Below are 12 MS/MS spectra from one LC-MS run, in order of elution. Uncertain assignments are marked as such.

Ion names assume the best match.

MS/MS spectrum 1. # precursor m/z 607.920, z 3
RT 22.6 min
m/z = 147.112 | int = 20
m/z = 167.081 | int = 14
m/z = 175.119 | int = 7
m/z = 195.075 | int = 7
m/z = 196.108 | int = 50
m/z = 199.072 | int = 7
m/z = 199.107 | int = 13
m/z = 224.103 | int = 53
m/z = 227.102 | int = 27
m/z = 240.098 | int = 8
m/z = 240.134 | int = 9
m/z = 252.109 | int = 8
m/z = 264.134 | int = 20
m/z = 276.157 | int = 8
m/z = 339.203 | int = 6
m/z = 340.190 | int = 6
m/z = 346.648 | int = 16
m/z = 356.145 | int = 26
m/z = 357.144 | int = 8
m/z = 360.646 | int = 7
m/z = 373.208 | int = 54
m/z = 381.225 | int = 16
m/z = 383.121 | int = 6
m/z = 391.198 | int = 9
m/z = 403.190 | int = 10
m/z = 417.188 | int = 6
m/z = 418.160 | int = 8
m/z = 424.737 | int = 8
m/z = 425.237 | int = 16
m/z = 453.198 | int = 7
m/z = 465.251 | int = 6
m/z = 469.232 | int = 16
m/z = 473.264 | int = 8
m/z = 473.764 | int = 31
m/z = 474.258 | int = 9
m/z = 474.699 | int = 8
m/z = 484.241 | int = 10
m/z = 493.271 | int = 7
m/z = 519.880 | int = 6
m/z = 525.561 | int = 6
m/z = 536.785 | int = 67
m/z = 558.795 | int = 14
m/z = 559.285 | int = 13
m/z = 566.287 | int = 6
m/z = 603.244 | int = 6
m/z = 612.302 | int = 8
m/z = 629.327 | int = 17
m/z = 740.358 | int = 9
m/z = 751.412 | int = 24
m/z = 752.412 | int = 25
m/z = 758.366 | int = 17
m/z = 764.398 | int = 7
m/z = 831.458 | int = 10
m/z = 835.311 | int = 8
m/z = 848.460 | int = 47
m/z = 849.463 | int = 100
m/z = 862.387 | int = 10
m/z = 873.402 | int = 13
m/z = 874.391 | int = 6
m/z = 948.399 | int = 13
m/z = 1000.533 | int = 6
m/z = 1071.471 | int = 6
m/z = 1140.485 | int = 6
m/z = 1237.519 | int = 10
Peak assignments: 147.112 = y1 +K, 276.157 = y2 +E, 373.208 = y3 +P, 629.327 = y5 +QQ, 758.366 = y6 +E, 873.402 = y7 +D, 340.190 = b3 +LPE, 469.232 = b4 +E, 566.287 = b5 +P, 484.241 = y4-NH3, 612.302 = y5-NH3, 740.358 = y6-H2O, 1071.471 = y9-H3PO4
What it could be:
1) LPEEPSS[Phospho]EDEQQPEK	65%
2) LPEEPS[Phospho]SEDEQQPEK	30%
Species: Mus musculus

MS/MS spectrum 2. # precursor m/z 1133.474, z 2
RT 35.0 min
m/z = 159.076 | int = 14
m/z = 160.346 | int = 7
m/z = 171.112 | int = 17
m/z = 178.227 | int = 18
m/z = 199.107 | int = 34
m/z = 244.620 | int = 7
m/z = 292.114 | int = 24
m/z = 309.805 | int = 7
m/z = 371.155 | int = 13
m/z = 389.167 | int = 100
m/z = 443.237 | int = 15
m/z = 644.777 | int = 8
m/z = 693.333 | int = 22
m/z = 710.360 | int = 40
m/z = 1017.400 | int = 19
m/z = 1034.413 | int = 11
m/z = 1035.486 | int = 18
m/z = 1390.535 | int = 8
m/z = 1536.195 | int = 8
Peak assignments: 292.114 = y3 +TGD, 389.167 = y4 +P, 443.237 = b4, 1034.413 = b9, 371.155 = y4-H2O, 710.360 = b7-H3PO4, 1017.400 = b9-NH3, 159.076 = SA internal, 171.112 = PT-CO internal, 199.107 = PT internal
What it could be:
1) QSARPST[Phospho]PEPDC[Carbamidomethyl]TQLEPTGD	50%
2) QSARPS[Phospho]TPEPDC[Carbamidomethyl]TQLEPTGD	35%
Species: Mus musculus

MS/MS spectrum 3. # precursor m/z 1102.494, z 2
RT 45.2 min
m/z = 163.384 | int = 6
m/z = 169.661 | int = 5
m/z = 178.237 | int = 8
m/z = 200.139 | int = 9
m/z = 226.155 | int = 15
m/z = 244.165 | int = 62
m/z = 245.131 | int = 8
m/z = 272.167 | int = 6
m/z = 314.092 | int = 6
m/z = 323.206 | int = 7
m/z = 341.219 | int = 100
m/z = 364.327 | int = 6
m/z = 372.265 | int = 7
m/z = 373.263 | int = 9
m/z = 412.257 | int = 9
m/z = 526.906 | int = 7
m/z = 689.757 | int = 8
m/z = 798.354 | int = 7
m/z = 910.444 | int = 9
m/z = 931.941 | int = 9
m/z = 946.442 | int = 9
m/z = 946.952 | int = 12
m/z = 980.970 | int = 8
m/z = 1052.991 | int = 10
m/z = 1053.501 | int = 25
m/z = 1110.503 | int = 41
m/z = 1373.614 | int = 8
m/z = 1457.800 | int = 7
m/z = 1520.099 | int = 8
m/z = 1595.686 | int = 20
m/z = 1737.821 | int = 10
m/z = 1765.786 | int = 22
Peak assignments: 244.165 = y2 +PK, 341.219 = y3 +P, 412.257 = y4 +A, 245.131 = b2 +IM, 910.444 = b8, 226.155 = y2-H2O, 323.206 = y3-H2O, 1110.503 = b10-H3PO4, 1595.686 = b15-H3PO4, 798.354 = b15-H3PO4++, 1765.786 = b17-H3PO4, 1053.501 = parent-H3PO4++
What it could be:
1) IMAPPERDMS[Phospho]PSEGDVAPPK	80%
2) IMAPPERDMSPS[Phospho]EGDVAPPK	10%
Species: Mus musculus

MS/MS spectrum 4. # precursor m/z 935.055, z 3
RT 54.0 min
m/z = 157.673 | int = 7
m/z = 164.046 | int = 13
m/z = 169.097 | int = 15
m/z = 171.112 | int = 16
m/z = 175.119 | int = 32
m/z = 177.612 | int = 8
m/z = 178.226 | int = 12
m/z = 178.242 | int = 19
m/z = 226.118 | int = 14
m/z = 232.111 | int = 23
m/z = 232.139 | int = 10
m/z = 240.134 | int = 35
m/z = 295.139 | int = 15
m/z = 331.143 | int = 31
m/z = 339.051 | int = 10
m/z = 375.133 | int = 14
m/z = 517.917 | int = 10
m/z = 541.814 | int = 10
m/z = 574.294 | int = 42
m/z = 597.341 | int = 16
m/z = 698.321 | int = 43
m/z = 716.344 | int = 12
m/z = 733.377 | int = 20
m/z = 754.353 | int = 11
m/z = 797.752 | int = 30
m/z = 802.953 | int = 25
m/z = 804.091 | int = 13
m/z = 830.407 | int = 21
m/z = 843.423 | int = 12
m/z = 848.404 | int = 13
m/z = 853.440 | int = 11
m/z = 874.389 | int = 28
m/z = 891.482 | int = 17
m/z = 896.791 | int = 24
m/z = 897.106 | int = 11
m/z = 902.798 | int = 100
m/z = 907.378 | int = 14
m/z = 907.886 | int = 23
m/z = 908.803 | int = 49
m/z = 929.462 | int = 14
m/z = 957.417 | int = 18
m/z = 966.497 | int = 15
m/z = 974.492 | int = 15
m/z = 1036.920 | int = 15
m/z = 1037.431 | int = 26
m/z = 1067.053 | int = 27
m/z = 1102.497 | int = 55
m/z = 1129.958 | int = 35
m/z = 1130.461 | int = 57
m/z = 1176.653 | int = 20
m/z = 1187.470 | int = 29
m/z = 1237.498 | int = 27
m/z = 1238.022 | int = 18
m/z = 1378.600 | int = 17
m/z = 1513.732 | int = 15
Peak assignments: 175.119 = y1 +R, 733.377 = y5, 848.404 = y6 +D, 698.321 = y11++, 907.378 = y14++ +C[Carbamidomethyl]EE, 1036.920 = y16++ +C[Carbamidomethyl]V, 1129.958 = y18++ +GE, 1187.470 = y19++ +D, 171.112 = b2 +GL, 331.143 = b3 +C[Carbamidomethyl], 716.344 = y5-NH3, 1378.600 = y11-NH3, 375.133 = C[Carbamidomethyl]VD internal, 907.886 = y14++ 13C, 1130.461 = y18++ 13C
What it could be:
1) GLC[Carbamidomethyl]VDGEC[Carbamidomethyl]VC[Carbamidomethyl]EEPYTGEDC[Carbamidomethyl]RELR	90%
PTMs: carbamidomethylation on C3, carbamidomethylation on C8, carbamidomethylation on C10 and carbamidomethylation on C19
Theoretical neutral mass: 2802.1354 Da
Intensity explained: 30%
Species: Mus musculus
Order not shown by the fragments: G1-L2, G6-E7, C8-V9, C10-E12, P13-E17, C19-L22

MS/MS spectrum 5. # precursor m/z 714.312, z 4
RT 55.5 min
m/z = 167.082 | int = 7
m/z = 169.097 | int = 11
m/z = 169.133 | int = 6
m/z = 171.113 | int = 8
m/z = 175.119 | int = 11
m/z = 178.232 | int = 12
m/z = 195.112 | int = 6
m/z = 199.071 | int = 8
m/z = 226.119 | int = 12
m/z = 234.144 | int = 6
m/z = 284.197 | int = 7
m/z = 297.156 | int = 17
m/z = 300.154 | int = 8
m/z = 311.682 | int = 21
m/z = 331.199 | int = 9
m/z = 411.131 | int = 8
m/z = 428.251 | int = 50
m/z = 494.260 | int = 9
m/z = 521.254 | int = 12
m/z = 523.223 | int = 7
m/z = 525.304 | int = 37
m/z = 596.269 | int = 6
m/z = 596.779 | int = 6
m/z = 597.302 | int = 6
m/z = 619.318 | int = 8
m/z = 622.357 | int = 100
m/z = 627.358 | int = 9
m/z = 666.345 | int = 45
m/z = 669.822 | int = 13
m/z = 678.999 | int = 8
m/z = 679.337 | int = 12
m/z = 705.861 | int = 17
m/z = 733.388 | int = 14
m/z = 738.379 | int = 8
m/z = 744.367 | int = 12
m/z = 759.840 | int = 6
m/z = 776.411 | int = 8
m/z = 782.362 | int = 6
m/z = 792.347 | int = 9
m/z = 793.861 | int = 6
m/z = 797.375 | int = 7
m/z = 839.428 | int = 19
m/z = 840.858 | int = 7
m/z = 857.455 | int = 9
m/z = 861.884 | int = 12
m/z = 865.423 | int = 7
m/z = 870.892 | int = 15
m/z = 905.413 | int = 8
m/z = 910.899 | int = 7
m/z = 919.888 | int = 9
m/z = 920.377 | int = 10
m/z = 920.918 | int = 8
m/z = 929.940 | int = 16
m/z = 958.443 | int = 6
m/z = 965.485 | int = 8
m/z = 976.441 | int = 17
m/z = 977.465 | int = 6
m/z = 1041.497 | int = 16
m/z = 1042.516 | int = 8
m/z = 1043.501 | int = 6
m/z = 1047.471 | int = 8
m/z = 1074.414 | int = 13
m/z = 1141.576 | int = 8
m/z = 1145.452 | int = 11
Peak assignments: 234.144 = y2 +SK, 331.199 = y3 +P, 428.251 = y4 +P, 525.304 = y5 +P, 622.357 = y6 +P, 311.682 = y6++, 744.367 = b6, 857.455 = b7 +L, 733.388 = y7-NH3, 1041.497 = b9-H3PO4, 521.254 = b9-H3PO4++, 919.888 = b16-H3PO4++, 169.097 = PA internal, 195.112 = PP internal, 226.119 = QP internal, 297.156 = PAQ internal, 597.302 = PVRED internal
What it could be:
1) FPVREDLS[Phospho]DVTDEDT[Phospho]GPAQPPPPSK	50%
2) FPVREDLS[Phospho]DVT[Phospho]DEDTGPAQPPPPSK	40%
Species: Mus musculus

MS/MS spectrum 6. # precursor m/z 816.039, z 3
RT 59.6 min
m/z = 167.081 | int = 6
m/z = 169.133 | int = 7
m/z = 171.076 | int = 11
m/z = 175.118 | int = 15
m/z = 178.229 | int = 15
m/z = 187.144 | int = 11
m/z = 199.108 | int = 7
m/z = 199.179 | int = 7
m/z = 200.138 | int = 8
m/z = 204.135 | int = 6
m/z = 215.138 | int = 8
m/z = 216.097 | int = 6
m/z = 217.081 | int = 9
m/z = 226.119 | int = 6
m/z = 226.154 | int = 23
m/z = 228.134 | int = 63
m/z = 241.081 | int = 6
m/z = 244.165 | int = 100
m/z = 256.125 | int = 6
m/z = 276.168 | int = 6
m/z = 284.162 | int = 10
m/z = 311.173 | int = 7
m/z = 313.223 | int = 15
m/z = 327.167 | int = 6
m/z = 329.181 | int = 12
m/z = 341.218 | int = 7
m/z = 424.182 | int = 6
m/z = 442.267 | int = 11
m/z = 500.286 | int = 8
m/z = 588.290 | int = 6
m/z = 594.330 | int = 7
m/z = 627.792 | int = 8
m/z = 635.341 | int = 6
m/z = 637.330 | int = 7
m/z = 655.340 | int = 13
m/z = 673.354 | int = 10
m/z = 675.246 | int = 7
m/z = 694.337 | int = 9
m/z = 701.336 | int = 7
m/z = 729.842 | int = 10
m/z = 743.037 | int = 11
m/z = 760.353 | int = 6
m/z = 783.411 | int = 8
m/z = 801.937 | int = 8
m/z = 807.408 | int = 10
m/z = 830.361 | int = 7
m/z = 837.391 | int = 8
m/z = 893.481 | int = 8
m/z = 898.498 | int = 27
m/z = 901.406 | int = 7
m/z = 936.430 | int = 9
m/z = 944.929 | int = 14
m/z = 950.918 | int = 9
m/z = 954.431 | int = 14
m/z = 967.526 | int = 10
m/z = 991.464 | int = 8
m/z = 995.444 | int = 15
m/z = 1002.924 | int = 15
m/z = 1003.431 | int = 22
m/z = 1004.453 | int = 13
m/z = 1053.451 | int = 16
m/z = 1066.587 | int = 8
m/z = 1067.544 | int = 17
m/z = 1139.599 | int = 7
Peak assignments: 244.165 = y2 +PK, 673.354 = y6, 898.498 = y8 +PK, 830.361 = y15++, 1002.924 = y18++ +SEE, 1053.451 = y19++ +T, 228.134 = b3 +GGL, 341.218 = b4 +L, 442.267 = b5 +T, 226.154 = y2-H2O, 655.340 = y6-H2O, 967.526 = y9-H3PO4, 1004.453 = y19-H3PO4++, 200.138 = a3, 313.223 = a4, 1003.431 = y18++ 13C
What it could be:
1) GGLLTSEEDSGFSTS[Phospho]PKDNSLPK	80%
2) GGLLTSEEDSGFS[Phospho]TSPKDNSLPK	5%

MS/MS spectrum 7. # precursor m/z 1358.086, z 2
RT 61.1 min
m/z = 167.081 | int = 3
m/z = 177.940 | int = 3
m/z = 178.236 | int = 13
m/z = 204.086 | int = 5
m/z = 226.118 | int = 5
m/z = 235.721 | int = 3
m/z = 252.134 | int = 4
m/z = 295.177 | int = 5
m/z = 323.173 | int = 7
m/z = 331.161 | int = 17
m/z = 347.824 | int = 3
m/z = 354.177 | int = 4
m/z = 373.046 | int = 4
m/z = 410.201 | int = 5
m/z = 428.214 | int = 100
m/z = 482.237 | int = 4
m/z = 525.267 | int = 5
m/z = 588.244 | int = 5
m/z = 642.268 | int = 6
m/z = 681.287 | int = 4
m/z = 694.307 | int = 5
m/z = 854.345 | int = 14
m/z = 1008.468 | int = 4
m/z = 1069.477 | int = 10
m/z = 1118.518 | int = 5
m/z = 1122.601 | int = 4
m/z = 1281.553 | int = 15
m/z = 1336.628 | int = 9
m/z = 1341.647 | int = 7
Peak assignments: 331.161 = y4, 428.214 = y5 +P, 588.244 = y6 +C[Carbamidomethyl], 1069.477 = y10, 1281.553 = y12 +PD, 410.201 = y5-H2O, 525.267 = b6-H3PO4, 1008.468 = b10-H3PO4, 1336.628 = b14-H3PO4, 226.118 = PQ internal, 252.134 = PPG internal, 323.173 = PPGA internal, 354.177 = PQQ internal, 482.237 = PQQQ internal, 642.268 = PQQQC[Carbamidomethyl] internal
What it could be:
1) VDLAGS[Phospho]PEQEASGLPDPQQQC[Carbamidomethyl]PPGAS	85%
2) VDLAGSPEQEAS[Phospho]GLPDPQQQC[Carbamidomethyl]PPGAS	5%
PTMs: phosphorylation on S6 and carbamidomethylation on C21
Theoretical neutral mass: 2714.1531 Da
Intensity explained: 73%
Species: Mus musculus
Order not shown by the fragments: V1-L14, P15-D16, P17-Q20, P23-S26

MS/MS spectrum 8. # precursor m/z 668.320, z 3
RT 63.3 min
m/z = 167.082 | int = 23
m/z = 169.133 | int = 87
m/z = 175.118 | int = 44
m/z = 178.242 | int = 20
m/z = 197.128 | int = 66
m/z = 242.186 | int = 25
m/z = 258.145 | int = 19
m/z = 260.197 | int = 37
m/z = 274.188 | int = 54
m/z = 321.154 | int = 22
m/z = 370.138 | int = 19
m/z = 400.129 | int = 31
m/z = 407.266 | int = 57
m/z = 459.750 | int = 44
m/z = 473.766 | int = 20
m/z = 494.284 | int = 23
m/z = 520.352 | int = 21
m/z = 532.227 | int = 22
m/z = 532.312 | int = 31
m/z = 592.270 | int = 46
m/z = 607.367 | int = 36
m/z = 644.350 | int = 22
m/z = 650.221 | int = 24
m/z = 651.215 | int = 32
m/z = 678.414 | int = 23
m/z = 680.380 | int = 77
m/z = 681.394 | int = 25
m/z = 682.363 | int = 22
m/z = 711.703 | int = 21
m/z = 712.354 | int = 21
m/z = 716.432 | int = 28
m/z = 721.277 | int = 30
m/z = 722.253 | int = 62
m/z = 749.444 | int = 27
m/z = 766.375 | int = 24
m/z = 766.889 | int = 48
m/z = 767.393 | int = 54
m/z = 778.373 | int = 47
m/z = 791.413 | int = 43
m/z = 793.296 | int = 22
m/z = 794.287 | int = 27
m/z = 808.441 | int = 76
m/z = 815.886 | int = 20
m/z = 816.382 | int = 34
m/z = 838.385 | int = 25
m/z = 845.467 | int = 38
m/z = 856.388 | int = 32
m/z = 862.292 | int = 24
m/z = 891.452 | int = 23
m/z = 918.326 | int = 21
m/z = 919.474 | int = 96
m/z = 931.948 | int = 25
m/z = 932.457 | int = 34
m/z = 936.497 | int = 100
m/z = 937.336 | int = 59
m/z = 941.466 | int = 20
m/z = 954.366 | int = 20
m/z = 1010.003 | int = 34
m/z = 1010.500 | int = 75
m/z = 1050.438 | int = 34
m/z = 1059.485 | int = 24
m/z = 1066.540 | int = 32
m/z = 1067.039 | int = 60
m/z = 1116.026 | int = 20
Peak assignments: 260.197 = y2 +LK, 407.266 = y3 +F, 520.352 = y4 +L, 680.380 = y5 +C[Carbamidomethyl], 808.441 = y6 +Q, 936.497 = y7 +Q, 370.138 = b6++, 954.366 = b9 +ASG, 242.186 = y2-H2O, 791.413 = y6-NH3, 919.474 = y7-NH3, 767.393 = y14-H2O++, 651.215 = b5-NH3, 722.253 = b6-NH3, 321.154 = b6-H3PO4++, 793.296 = b7-NH3, 856.388 = b9-H3PO4, 937.336 = b9-NH3, 1050.438 = b10-NH3, 258.145 = SGI internal
What it could be:
1) QRS[Phospho]SEAASGIQQC[Carbamidomethyl]LFLK	55%
2) QRSS[Phospho]EAASGIQQC[Carbamidomethyl]LFLK	45%
Species: Mus musculus

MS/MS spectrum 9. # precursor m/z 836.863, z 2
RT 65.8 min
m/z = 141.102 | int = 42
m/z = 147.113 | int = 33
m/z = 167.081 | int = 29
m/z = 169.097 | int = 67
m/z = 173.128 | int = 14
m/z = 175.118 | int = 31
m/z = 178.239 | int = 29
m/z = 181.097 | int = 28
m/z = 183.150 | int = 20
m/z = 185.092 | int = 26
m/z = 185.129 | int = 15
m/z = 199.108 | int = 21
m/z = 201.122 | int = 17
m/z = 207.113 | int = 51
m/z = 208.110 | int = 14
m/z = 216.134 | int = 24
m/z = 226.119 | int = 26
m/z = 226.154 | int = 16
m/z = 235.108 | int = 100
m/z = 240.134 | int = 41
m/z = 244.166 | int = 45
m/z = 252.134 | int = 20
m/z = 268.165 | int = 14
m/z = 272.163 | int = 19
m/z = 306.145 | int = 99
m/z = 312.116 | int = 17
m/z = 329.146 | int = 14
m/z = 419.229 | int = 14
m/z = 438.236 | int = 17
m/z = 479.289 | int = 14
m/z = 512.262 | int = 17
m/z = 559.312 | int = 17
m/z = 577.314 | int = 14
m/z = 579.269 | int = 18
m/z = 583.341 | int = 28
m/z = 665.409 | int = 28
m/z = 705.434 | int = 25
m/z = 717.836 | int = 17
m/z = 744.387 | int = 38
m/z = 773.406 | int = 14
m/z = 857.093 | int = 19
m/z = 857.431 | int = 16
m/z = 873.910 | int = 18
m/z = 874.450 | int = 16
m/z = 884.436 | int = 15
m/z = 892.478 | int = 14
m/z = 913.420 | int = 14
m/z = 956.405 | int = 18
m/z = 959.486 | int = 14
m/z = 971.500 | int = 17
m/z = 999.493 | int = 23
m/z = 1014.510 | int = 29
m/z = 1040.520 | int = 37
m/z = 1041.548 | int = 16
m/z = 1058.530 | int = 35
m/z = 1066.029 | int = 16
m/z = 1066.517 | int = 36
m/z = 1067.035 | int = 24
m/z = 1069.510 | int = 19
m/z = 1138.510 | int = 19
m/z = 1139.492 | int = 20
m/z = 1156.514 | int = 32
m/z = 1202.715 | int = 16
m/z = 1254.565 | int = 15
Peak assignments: 147.113 = y1 +K, 235.108 = b2 +YA, 306.145 = b3 +A, 419.229 = b4 +L, 559.312 = y5-H3PO4, 956.405 = y8-H3PO4, 1156.514 = y10-H3PO4, 207.113 = a2, 272.163 = ALS internal
What it could be:
1) YAALSLS[Phospho]ETSLT[Phospho]EK	25%
2) YAALSLS[Phospho]ETS[Phospho]LTEK	25%
3) YAALS[Phospho]LS[Phospho]ETSLTEK	10%
4) YAALS[Phospho]LSETS[Phospho]LTEK	10%

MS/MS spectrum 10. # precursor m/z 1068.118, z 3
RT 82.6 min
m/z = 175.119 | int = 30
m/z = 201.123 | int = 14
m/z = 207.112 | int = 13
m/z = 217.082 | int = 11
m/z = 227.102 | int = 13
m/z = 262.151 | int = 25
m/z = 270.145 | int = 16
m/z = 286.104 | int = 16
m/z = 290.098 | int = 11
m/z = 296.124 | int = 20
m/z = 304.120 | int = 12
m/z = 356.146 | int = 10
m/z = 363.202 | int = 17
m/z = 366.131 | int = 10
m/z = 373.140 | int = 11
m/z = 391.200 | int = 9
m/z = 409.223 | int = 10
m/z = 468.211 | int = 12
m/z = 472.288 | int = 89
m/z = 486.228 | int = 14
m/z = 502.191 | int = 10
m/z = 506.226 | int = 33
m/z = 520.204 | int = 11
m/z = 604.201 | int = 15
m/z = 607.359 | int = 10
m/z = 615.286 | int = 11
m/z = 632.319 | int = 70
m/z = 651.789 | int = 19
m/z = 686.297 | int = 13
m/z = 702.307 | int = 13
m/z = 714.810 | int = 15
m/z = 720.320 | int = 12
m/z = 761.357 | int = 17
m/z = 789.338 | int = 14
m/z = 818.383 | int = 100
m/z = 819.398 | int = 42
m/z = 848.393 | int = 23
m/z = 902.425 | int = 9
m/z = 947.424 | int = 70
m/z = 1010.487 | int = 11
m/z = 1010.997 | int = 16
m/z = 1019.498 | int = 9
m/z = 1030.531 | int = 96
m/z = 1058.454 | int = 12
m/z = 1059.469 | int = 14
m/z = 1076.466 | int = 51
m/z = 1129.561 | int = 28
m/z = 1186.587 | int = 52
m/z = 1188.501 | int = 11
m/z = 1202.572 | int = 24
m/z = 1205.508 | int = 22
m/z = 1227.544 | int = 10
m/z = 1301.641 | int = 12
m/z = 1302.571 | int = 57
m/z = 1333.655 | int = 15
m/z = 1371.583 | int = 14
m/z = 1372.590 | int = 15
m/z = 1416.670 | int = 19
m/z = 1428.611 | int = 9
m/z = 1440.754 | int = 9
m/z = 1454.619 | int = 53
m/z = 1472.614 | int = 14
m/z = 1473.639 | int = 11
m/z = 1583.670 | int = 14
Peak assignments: 175.119 = y1 +R, 262.151 = y2 +S, 472.288 = y4 +PL, 632.319 = y5 +C[Carbamidomethyl], 761.357 = y6 +E, 818.383 = y7 +G, 947.424 = y8 +E, 1076.466 = y9 +E, 1205.508 = y10 +E, 1302.571 = y11 +P, 651.789 = y11++, 201.123 = b2 +IS, 1227.544 = b12, 615.286 = y5-NH3, 1058.454 = y9-H2O, 1371.583 = y12-H3PO4, 686.297 = y12-H3PO4++, 270.145 = b3-H2O, 720.320 = b7-H2O, 1372.590 = b13-H2O, 217.082 = SE internal, 227.102 = PE internal, 290.098 = SSD internal, 356.146 = PEE internal, 366.131 = SDY internal
What it could be:
1) ISSESFSSLSSDYLETS[Phospho]PEEEGEC[Carbamidomethyl]PLSR	98%
PTMs: phosphorylation on S17 and carbamidomethylation on C24
Theoretical neutral mass: 3201.3221 Da
Intensity explained: 49%
Species: Mus musculus
Order not shown by the fragments: I1-S2, S3-D12, Y13-S17, P25-L26
Further peaks fit a co-eluting peptide: ELGDDC[Carbamidomethyl]NFGPALGEVGEAMR, 2+, precursor 1068.97. Ions: 848.393 = y8, 1129.561 = y11, 1186.587 = y12, 1333.655 = y13

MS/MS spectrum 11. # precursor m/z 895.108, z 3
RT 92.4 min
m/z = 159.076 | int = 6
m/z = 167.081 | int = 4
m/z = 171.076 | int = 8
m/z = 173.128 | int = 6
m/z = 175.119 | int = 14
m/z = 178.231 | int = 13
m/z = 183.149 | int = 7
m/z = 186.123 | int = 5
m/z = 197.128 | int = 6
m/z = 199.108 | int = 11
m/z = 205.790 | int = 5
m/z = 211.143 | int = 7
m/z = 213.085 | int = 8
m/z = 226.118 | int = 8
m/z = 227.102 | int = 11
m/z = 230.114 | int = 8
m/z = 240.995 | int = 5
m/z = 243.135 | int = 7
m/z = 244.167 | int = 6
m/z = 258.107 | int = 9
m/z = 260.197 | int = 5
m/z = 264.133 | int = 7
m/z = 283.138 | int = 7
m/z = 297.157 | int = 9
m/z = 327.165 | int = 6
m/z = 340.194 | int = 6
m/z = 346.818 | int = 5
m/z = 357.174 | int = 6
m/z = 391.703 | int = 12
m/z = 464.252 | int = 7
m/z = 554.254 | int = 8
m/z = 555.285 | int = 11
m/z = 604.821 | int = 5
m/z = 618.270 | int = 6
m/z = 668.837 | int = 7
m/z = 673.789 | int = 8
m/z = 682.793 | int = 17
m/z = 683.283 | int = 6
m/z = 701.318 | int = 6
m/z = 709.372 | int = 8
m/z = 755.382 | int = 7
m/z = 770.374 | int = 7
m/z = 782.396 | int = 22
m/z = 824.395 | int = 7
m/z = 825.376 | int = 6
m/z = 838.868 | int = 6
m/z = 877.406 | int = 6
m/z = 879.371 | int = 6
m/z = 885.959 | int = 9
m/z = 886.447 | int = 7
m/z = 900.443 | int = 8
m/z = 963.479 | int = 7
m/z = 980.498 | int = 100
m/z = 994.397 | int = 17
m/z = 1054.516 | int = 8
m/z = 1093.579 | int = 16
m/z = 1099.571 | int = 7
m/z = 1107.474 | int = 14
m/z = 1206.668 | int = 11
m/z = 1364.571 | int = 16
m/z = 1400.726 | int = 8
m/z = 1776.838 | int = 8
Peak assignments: 175.119 = y1 +R, 782.396 = y6, 391.703 = y6++, 980.498 = y8 +PT, 1093.579 = y9 +L, 1206.668 = y10 +L, 879.371 = b7, 994.397 = b8 +D, 1107.474 = b9 +L, 618.270 = b10++ +Q, 1364.571 = b11 +E, 682.793 = b11++, 554.254 = y4-H2O, 963.479 = y8-NH3, 555.285 = b5-H3PO4, 673.789 = b11-H2O++, 183.149 = LP-CO internal, 199.108 = PT internal, 211.143 = LP internal, 227.102 = PE internal, 230.114 = QE-CO internal, 243.135 = EL internal, 258.107 = QE internal
What it could be:
1) EVRTS[Phospho]PEDLQELLLPTPLEMHR	85%
2) EVRT[Phospho]SPEDLQELLLPTPLEMHR	10%
PTMs: phosphorylation on S5
Theoretical neutral mass: 2682.3088 Da
Intensity explained: 57%
Species: Mus musculus
Order not shown by the fragments: E1-E7, P15-T16, P17-H21

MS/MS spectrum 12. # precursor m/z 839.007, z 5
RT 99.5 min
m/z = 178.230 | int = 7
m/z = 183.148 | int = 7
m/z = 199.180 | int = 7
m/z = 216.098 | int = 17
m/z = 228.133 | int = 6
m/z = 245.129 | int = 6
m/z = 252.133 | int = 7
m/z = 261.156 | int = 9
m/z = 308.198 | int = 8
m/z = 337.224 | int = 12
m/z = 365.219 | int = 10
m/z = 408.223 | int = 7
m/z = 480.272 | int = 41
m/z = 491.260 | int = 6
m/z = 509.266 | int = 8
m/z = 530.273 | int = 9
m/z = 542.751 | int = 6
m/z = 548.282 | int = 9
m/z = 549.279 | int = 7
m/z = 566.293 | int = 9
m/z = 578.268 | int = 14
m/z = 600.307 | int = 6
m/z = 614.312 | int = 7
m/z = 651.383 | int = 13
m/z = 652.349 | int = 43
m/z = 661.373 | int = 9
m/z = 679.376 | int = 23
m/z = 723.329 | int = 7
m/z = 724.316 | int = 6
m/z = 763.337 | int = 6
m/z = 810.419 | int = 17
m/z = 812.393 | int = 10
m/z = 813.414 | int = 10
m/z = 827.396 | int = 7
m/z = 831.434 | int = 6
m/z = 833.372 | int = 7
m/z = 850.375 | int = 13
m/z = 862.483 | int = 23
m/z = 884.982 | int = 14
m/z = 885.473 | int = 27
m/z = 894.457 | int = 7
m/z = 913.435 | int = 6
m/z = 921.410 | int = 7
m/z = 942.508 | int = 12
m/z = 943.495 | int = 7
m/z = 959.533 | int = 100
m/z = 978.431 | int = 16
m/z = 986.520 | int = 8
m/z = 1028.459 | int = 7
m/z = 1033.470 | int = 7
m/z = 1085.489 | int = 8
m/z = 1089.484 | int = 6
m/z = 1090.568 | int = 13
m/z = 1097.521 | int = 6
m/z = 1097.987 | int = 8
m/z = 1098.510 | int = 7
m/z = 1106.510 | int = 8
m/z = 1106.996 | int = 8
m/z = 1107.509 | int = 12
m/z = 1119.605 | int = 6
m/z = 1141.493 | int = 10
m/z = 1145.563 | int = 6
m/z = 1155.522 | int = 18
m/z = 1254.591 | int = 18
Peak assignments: 261.156 = y2 +NK, 408.223 = y3 +F, 652.349 = y5 +PF, 862.483 = y7 +PL, 959.533 = y8 +P, 480.272 = y8++, 1090.568 = y9 +M, 884.982 = y17++, 216.098 = b2 +SQ, 600.307 = b5 +QQK, 542.751 = b9++, 1155.522 = b10 +A, 578.268 = b10++, 1254.591 = b11 +V, 942.508 = y8-NH3, 1106.510 = b21-H3PO4++, 245.129 = PF internal, 252.133 = PGP internal, 308.198 = PPL internal, 365.219 = IPGP internal
What it could be:
1) SQQQKPEEEAVSSSQS[Phospho]PTATEIPGPLGSGLMPPLPFFNK	50%
2) SQQQKPEEEAVSS[Phospho]SQSPTATEIPGPLGSGLMPPLPFFNK	15%
3) SQQQKPEEEAVSSS[Phospho]QSPTATEIPGPLGSGLMPPLPFFNK	15%
4) SQQQKPEEEAVS[Phospho]SSQSPTATEIPGPLGSGLMPPLPFFNK	5%

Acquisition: The sample under study is from Mus musculus. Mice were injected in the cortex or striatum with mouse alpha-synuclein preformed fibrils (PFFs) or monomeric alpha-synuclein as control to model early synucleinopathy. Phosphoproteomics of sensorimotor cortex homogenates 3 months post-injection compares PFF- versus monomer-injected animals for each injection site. Experimental condition: strain: C57; material: sensorimotor cortex homogenate; treatment: alpha-synuclein preformed fibrils; time: 3 months post-injection; extract: phosphopeptide enrichment (PolyMAC). Protein cleavage by trypsin. Spectra were acquired by HCD fragmentation; the instrument was Orbitrap Fusion Lumos.